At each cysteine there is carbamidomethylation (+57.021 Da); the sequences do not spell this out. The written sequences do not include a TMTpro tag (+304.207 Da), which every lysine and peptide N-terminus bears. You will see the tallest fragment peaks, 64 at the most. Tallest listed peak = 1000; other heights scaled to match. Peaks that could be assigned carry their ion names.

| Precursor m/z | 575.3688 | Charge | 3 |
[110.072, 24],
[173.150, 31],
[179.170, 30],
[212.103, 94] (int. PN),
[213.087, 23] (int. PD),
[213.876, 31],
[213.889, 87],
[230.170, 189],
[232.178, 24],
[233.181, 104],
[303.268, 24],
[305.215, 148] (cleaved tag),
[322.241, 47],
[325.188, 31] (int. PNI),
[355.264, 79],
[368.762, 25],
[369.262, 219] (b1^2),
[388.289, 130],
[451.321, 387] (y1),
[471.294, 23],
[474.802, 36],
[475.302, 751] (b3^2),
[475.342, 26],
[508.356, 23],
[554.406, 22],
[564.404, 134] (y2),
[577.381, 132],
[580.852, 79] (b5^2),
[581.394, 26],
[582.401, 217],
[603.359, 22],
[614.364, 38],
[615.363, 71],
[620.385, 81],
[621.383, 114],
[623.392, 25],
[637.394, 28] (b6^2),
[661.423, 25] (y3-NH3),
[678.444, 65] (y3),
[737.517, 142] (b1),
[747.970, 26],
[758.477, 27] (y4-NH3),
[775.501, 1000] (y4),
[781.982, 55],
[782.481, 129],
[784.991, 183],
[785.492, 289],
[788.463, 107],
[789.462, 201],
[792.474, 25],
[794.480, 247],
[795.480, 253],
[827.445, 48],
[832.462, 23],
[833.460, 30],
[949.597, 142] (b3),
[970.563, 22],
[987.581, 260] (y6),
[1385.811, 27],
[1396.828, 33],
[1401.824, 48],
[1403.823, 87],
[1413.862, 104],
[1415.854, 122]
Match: KPDPNIK
Confidence: 99%
PTMs: only the fixed ones
Elemental formula: C60[13C]21H137N13[15N]6O20
Backbone bonds with an ion: 5 of 6
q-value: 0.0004
Organism: Homo sapiens
Residues whose order the peaks leave open: P2-D3

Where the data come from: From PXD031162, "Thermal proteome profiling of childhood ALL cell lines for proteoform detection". Origin (species): Homo sapiens. Thermal proteome profiling of 20 childhood B cell precursor acute lymphoblastic leukemia cell lines was used to detect functional proteoform groups from peptide melting curves and to link proteoform thermal stability to drug sensitivity. Each TMTpro 16-plex set combines eight heating temperatures (41–63 °C) of two cell lines and was deeply fractionated by HiRIEF before LC-MS/MS. Conditions of this sample: material: cells; health: childhood B cell precursor acute lymphoblastic leukemia; extract: soluble protein after heat treatment; fraction: 55. Enzyme: trypsin. For these measurements the instrument was Q Exactive HF and fragmentation was done by HCD.